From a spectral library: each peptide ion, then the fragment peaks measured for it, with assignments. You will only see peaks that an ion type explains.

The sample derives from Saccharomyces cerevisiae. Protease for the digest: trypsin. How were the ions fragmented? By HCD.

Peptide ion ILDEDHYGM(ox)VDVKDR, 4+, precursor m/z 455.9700
110.07; 2596 <imm H>
136.08; 9999 <imm Y>
175.12; 6030 <y1>
199.18; 2297 <a2>
259.16; 2994 <y4²⁺>
290.15; 1135 <y2>
418.24; 2921 <y3>
497.17; 1053 <internal-DEDH>
517.31; 2158 <y4>
569.93; 998 <y14³⁺>
632.34; 2413 <y5>
731.41; 1004 <y6>
765.85; 1052 <y13-CH4SO²⁺>
766.35; 1102 <b13²⁺>
797.85; 1803 <y13²⁺>
871.47; 973 <y8-CH4SO>
Conf.: very strong

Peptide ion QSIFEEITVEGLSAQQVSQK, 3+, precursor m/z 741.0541
101.07; 2278 <a1>
102.06; 2673 <imm E>
120.08; 4541 <imm F>
129.10; 2193 <y1-H2O>
147.11; 2859 <y1>
201.12; 2370 <internal-SI>
311.17; 1603 <b3-H2O>
329.18; 1789 <b3>
362.21; 6738 <y3>
461.27; 2331 <y4>
587.29; 1626 <b5-H2O>
588.27; 1463 <b5-NH3>
589.33; 2208 <y5>
700.37; 1813 <y6-NH3>
716.33; 2104 <b6-H2O>
717.40; 2724 <y6>
734.33; 2834 <b6>
788.43; 4689 <y7>
875.46; 9999 <y8>
930.47; 3872 <b8-H2O>
1045.57; 3676 <y10>
Conf.: very strong

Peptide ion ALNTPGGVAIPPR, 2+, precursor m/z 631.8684
157.13; 8086 <a2>
175.12; 4958 <y1>
185.13; 6737 <b2>
228.14; 1650 <internal-GVA>
299.17; 1928 <b3>
369.23; 9999 <y3>
382.21; 1898 <b4-H2O>
553.35; 2582 <y5>
766.47; 1586 <y8>
863.52; 9813 <y9>
Conf.: very strong

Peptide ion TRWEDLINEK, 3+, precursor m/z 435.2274
102.06; 1298 <imm E>
129.10; 4887 <y1-H2O>
130.07; 2465 <y2-NH3²⁺>
130.09; 2387 <y1-NH3>
147.11; 6939 <y1>
159.09; 2053 <imm W>
187.09; 1305 <y3-NH3²⁺>
241.13; 2458 <b2-NH3>
258.15; 2922 <b2>
390.20; 5901 <y3>
444.23; 1460 <b3>
503.28; 5005 <y4>
573.27; 1293 <b4>
688.30; 9999 <b5>
801.40; 1474 <b6>
Conf.: very strong